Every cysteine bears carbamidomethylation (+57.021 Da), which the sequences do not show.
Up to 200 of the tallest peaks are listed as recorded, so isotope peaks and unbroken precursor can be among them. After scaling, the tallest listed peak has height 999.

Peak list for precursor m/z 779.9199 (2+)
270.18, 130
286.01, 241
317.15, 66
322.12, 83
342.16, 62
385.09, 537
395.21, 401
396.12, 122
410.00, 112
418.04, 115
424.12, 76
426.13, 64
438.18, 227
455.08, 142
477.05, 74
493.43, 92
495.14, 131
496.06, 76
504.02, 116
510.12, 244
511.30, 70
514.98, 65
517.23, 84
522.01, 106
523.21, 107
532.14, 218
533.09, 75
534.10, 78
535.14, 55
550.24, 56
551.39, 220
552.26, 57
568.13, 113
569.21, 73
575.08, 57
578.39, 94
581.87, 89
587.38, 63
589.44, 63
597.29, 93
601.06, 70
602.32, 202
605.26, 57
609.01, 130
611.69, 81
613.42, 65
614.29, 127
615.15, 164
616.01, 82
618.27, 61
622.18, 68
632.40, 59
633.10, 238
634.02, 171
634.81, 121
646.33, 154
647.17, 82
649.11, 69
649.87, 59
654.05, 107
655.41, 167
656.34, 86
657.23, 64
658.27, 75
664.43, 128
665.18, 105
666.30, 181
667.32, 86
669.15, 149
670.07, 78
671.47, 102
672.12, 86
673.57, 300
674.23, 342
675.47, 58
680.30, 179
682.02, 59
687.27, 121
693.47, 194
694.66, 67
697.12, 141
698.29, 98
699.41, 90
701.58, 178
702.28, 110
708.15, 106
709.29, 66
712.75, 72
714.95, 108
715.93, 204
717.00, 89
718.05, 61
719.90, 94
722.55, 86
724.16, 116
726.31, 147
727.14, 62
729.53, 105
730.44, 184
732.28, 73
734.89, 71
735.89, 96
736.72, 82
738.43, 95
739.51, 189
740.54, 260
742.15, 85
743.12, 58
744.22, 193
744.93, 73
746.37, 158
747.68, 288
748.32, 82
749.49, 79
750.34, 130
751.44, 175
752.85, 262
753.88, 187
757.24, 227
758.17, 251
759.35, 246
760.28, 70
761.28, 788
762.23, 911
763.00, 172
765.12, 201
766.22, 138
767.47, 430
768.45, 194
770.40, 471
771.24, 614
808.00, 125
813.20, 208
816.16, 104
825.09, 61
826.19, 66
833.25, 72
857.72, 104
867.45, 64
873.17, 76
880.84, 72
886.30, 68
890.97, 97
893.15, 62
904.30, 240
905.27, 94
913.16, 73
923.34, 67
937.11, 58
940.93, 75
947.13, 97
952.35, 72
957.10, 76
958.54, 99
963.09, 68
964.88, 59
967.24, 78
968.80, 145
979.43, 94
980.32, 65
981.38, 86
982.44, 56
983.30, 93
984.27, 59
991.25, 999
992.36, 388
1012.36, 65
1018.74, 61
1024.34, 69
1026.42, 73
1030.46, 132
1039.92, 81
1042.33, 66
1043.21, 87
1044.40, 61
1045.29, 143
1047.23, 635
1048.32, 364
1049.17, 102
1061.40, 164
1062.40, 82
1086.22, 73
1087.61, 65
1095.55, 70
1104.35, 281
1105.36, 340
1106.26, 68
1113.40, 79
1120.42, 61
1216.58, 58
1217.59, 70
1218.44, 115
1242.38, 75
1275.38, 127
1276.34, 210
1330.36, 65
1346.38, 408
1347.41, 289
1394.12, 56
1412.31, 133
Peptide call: VIAGNLSEEEVTGLK
Probability correct: 0.65
Next best: VIAGNLSEEEISGLK (prob. 0.30)
More than one peptide fits the precursor and some of the fragments.
Observed mass: 1557.825 Da
Peak identities under the best match: y(9) (991.25) | y(13) (1346.38) | y(9) M+1 (992.36) | y(13)++ (674.23) | y(13) M+1 (1347.41) | y(10) (1104.35) | y(8) (904.30) | b(5)-NH3 (438.18) | y(6) (646.33) | b(5) (455.08) | y(12) (1275.38) | y(4) (418.04) | y(11) (1218.44) | b(6) (568.13) | y(8) M+1 (905.27) | y(5) (517.23) | y(6) M+1 (647.17) | b(12) (1242.38) | b(9) (913.16) | b(10)-H2O (1024.34) | y(8)-H2O (886.30) | y(3) (317.15) | b(10) (1042.33) | b(6)-H2O (550.24)

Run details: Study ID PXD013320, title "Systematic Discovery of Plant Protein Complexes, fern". Source species: Ceratopteris richardii. The sample: run type: fraction series; material: frond extract; extract: native extract, size exclusion chromatography. The enzyme used for digestion was trypsin. Acquisition instrument: Orbitrap Fusion. The fragment scans are low resolution (about ±0.5 m/z).